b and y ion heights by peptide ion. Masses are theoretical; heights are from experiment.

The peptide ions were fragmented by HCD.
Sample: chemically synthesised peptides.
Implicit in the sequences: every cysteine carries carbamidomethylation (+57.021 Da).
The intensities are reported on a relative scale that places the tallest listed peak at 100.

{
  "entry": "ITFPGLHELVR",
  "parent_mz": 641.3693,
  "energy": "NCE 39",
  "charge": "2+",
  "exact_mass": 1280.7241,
  "x": [175.119,215.139,274.187,327.190,383.732,387.271,412.243,460.769,516.314,653.373,766.457,823.478,920.531,1067.600,1168.647],
  "rel": [25,15,4,22,7,12,14,74,19,35,10,36,100,18,9],
  "annotation": ["y_1","b_2","y_2","y_5++","y_6++","y_3","y_7++","y_8++","y_4","y_5","y_6","y_7","y_8","y_9","y_10"]
}

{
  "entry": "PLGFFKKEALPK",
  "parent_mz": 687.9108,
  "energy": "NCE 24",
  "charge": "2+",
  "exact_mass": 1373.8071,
  "x": [147.113,211.144,244.166,268.166,415.234,428.287,562.302,566.332,582.842,614.858,639.384,685.424,690.397,813.519,947.535,960.588,1018.572,1131.656,1164.678],
  "rel": [6,9,100,6,7,7,5,13,45,14,24,8,6,7,8,20,14,94,18],
  "annotation": ["y_1","b_2","y_2","b_3","b_4","y_4","b_5","b_10++","y_10++","b_11++","y_11++","y_6","b_6","y_7","b_8","y_8","b_9","b_10","y_10"]
}

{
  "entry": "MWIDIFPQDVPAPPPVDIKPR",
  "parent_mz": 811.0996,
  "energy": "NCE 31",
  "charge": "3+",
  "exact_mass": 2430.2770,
  "x": [175.119,272.172,318.127,412.753,431.211,461.279,509.806,513.351,546.238,593.851,628.378,659.322,806.391,813.454,824.499,886.988,921.552,1018.604,1057.586,1089.641,1186.694,1285.763,1400.790,1625.901],
  "rel": [1,7,40,9,5,38,80,21,15,3,4,11,9,13,23,7,25,54,3,11,100,6,6,7],
  "annotation": ["y_1","y_2","b_2","y_7++","b_3","y_8++","y_9++","y_4","b_4","y_11++","y_5","b_5","b_6","y_15++","y_7","y_16++","y_8","y_9","y_19++","y_10","y_11","y_12","y_13","y_15"]
}

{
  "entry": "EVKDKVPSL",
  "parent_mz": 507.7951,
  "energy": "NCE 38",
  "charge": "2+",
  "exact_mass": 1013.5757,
  "x": [132.102,219.134,229.118,316.187,357.213,393.740,398.732,415.255,442.248,472.240,543.350,600.335,658.377,699.404,786.472],
  "rel": [30,29,10,100,3,11,2,9,6,5,3,4,10,10,13],
  "annotation": ["y_1","y_2","b_2","y_3","b_3","y_7++","b_7++","y_4","b_8++","b_4","y_5","b_5","y_6","b_6","y_7"]
}

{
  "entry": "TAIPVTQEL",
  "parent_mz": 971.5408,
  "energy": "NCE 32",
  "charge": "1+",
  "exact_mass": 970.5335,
  "x": [132.102,173.092,261.145,286.176,383.229,389.203,482.297,490.251,583.345,686.372,711.404,799.456,840.446],
  "rel": [5,10,6,10,10,9,4,19,3,100,2,7,4],
  "annotation": ["y_1","b_2","y_2","b_3","b_4","y_3","b_5","y_4","b_6","y_6","b_7","y_7","b_8"]
}

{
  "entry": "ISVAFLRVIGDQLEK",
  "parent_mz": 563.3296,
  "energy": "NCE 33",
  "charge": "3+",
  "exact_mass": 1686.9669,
  "x": [147.113,201.123,259.153,276.155,300.192,371.229,389.239,394.245,451.253,517.298,518.297,529.304,585.846,586.345,631.381,632.325,650.375,659.380,689.346,694.898,744.433,787.949,802.430,886.551,901.499,1057.600,1299.742,1317.753,1388.790],
  "rel": [22,31,3,18,3,1,8,1,1,14,5,2,7,6,2,3,2,28,13,61,62,100,5,7,4,1,4,1,1],
  "annotation": ["y_1","b_2","y_4++","y_2","b_3","b_4","y_3","b_7++","y_8++","y_4","b_5","y_9++","y_10++","b_11++","b_6","y_5","b_12++","y_11++","y_6","y_12++","y_13++","y_14++","y_7","b_8","y_8","y_9","b_12","y_11","y_12"]
}

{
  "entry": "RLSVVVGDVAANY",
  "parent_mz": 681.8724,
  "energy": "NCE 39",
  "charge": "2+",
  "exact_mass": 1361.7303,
  "x": [182.081,270.192,296.124,327.719,356.229,357.224,367.161,413.743,438.198,456.293,463.277,555.361,654.430,711.451,826.478,925.547,996.584,1067.621,1181.664],
  "rel": [11,1,7,5,2,1,1,3,1,7,1,31,9,4,100,13,11,5,1],
  "annotation": ["y_1","b_2","y_2","b_6++","b_7++","b_3","y_3","b_8++","y_4","b_4","b_9++","b_5","b_6","b_7","b_8","b_9","b_10","b_11","b_12"]
}

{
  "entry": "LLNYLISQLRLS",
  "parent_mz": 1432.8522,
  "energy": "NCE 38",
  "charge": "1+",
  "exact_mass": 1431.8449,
  "x": [219.134,227.175,341.218,375.235,488.319,504.282,616.378,617.366,703.410,730.450,816.494,945.540,1092.641,1214.726,1327.810],
  "rel": [3,42,100,7,6,82,6,35,9,6,4,4,4,22,6],
  "annotation": ["y_2","b_2","b_3","y_3","y_4","b_4","y_5","b_5","y_6","b_6","y_7","b_8","y_9","b_10","b_11"]
}

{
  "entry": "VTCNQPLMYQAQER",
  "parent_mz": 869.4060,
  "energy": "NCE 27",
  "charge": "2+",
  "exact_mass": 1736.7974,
  "x": [175.119,201.123,304.162,361.154,432.220,475.197,503.257,603.255,631.316,632.311,700.308,769.348,794.379,813.392,819.872,925.420,944.433,1038.504,1107.496,1135.556,1235.555,1263.615,1377.658,1537.689],
  "rel": [3,2,3,3,6,7,10,21,12,3,1,7,23,3,3,15,3,6,2,100,1,7,6,1],
  "annotation": ["y_1","b_2","y_2","b_3","y_3","b_4","y_4","b_5","y_5","y_10++","b_6","y_12++","y_6","b_7","y_13++","y_7","b_8","y_8","b_9","y_9","b_10","y_10","y_11","y_12"]
}

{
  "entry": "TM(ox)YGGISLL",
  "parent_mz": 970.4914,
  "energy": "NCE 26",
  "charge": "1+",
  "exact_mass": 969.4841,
  "x": [249.090,412.154,469.175,526.197,559.345,639.281,722.408,726.313,839.397],
  "rel": [26,15,21,35,12,100,42,45,46],
  "annotation": ["b_2","b_3","b_4","b_5","y_6","b_6","y_7","b_7","b_8"]
}

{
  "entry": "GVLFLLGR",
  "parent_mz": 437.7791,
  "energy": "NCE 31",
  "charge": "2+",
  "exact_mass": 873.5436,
  "x": [157.097,175.119,229.658,232.140,270.181,303.192,345.224,359.734,417.250,458.309,530.334,605.377,700.439,718.461],
  "rel": [18,8,1,13,17,1,30,1,2,81,1,100,1,57],
  "annotation": ["b_2","y_1","y_4++","y_2","b_3","y_5++","y_3","y_6++","b_4","y_4","b_5","y_5","b_7","y_6"]
}

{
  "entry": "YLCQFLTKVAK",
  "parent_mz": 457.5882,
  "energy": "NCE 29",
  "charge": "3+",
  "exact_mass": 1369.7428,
  "x": [147.113,218.150,273.684,277.155,317.218,330.226,403.760,437.185,445.313,467.790,546.361,547.805,565.244,604.347,659.445,712.312,806.513,934.572,1094.603],
  "rel": [29,30,4,18,18,2,4,10,15,4,50,100,6,34,36,5,58,15,4],
  "annotation": ["y_1","y_2","y_5++","b_2","y_3","y_6++","y_7++","b_3","y_4","y_8++","y_5","y_9++","b_4","y_10++","y_6","b_5","y_7","y_8","y_9"]
}